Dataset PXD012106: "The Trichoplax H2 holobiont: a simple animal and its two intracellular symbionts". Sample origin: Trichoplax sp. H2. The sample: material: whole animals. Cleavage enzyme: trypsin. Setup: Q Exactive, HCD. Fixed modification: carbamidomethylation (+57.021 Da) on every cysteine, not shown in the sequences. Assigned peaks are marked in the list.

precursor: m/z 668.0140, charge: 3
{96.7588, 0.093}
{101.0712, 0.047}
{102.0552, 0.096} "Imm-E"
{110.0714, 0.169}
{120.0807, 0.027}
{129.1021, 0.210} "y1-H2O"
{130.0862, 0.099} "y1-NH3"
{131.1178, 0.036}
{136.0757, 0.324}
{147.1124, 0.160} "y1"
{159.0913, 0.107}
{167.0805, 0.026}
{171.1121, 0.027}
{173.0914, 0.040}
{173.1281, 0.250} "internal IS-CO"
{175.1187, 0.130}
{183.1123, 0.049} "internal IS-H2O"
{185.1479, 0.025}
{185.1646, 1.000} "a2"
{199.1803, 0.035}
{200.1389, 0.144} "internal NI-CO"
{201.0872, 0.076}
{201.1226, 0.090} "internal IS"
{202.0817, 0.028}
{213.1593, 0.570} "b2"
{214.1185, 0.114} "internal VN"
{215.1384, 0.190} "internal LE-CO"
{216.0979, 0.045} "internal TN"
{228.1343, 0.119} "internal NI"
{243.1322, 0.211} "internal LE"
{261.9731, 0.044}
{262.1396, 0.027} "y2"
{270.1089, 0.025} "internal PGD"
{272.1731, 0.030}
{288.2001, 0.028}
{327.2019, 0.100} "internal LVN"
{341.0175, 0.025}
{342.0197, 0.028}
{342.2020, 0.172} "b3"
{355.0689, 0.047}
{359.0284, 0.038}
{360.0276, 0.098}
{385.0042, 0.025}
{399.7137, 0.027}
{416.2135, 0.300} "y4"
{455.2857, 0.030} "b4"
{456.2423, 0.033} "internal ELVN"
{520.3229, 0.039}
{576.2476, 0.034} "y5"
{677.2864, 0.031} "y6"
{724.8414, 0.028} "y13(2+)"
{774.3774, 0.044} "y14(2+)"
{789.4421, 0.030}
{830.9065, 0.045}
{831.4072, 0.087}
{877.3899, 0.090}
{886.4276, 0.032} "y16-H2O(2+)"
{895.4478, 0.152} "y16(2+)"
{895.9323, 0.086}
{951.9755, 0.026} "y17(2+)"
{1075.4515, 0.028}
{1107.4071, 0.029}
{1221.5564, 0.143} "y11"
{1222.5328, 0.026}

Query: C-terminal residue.
Lysine (K)

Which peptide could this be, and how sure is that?
VLELVNISTNKNTCPGDK, 99%

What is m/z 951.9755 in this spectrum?
The peak at m/z 951.9755 is assigned to y17(2+), which represents the last 17 residues (LELVNISTNKNTCPGDK), charge 2+.

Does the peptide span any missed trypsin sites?
It contains 1, located after K11.